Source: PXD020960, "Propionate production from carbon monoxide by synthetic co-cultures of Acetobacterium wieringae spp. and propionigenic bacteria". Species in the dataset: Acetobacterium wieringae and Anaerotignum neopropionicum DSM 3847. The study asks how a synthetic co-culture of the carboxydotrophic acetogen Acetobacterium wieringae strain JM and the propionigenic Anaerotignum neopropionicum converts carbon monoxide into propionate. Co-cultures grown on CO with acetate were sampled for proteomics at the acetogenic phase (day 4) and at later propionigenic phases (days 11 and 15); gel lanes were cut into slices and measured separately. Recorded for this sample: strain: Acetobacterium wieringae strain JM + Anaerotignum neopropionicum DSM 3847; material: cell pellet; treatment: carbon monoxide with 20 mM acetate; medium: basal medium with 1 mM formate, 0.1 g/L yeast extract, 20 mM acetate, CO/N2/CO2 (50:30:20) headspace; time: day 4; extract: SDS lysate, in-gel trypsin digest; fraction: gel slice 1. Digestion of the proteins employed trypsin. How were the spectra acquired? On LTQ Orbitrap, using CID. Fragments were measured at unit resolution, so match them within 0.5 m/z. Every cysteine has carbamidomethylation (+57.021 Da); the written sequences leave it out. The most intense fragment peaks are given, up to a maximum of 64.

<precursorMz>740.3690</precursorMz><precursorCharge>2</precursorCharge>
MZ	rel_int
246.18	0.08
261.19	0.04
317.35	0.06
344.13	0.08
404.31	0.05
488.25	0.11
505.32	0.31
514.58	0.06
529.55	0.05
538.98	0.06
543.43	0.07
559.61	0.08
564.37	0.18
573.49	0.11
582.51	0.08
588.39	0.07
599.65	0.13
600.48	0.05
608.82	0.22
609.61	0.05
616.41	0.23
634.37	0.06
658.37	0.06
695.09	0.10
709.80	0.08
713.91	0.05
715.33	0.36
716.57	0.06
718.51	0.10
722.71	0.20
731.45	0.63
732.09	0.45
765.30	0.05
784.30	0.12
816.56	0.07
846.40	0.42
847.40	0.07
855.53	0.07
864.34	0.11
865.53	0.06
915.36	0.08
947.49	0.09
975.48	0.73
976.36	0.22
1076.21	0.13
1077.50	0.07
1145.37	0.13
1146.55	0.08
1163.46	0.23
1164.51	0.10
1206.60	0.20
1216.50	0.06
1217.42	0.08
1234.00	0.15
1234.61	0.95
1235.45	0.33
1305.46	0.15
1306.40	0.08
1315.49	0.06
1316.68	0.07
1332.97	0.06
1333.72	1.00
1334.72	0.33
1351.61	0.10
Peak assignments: 1333.72 b12; 1234.61 b11; 975.48 b8; 731.45 precursor-H2O++; 846.40 b7; 715.33 b6; 1334.72 b12 isotope; 1235.45 b11 isotope; 505.32 y5; 1163.46 b10; 616.41 b5; 976.36 b8 isotope; 1206.60 a11; 864.34 y8; 1164.51 b10 isotope; 947.49 a8; 246.18 y2; 588.39 a5; 1316.68 b12-NH3; 865.53 y8 isotope; 317.35 y3; 1216.50 b11-H2O; 634.37 y6; 1315.49 b12-H2O; 765.30 y7; 404.31 y4
Best hit: RLGCEVMETSAVK
Conf.: 99%
Next best: none found
Formula: C60H106N18O21S2
Precursor mass error: +0.9 ppm
Bond coverage: 8 of 12
Observed mass: 1478.723 Da